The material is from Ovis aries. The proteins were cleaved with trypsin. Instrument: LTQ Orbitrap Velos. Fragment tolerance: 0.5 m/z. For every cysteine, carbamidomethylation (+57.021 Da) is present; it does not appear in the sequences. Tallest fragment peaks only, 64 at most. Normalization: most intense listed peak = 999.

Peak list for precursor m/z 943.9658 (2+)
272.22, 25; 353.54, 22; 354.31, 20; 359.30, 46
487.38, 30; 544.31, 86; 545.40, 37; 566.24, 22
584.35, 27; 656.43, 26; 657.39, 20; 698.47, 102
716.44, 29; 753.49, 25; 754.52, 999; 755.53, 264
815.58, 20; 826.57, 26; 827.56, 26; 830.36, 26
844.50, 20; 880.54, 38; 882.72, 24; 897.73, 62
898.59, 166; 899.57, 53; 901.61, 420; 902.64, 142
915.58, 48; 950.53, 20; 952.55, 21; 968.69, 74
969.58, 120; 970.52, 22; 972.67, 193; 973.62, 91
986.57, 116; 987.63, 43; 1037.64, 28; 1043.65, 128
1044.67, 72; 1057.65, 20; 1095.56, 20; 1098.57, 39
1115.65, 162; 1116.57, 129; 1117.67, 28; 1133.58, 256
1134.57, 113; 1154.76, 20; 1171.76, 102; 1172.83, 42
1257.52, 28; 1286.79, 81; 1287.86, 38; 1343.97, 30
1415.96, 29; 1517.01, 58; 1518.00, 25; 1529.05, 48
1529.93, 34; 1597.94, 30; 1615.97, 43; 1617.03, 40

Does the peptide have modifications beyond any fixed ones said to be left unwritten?
No, none to report.

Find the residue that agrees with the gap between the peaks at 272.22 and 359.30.
Gap 87.08: serine (S), residue mass 87.03.

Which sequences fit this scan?
QLETEDQAAFPLGGASPR, near certain, 99%

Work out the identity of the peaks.
y2	272.22
y3	359.30
y5	487.38
y6	544.31
y8	754.52
y9	901.61
y10	972.67
y11	1043.65
y12	1171.76
y13	1286.79
y14	1415.96
y15	1517.01
b6	716.44
b7	844.50
b8	915.58
b9	986.57
b10	1133.58
b16	1615.97
y12-17	1154.76
b5-17	584.35
b6-18	698.47
b7-18	826.57
b7-17	827.56
b8-17	898.59
b9-18	968.69
b9-17	969.58
b10-18	1115.65
b16-18	1597.94
y6+i	545.40
y8+i	755.53
b8-17+i	899.57
y9+i	902.64
b9-17+i	970.52
y10+i	973.62
b9+i	987.63
y11+i	1044.67
b10+i	1134.57
y12+i	1172.83
y13+i	1287.86
y15+i	1518.00
b16+i	1617.03

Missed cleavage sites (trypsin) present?
Zero.

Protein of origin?
Amine oxidase (JEQ12_002713, A0A835ZWH6), residues 881 to 898; the same sequence is also encoded elsewhere (other genes: 3).

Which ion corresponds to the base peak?
The ion y8 accounts for m/z 754.52: the last 8 residues (PLGGASPR), charge 1+.

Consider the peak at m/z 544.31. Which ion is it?
The peak at m/z 544.31 belongs to y6, i.e. the last 6 residues (GGASPR), charge 1+.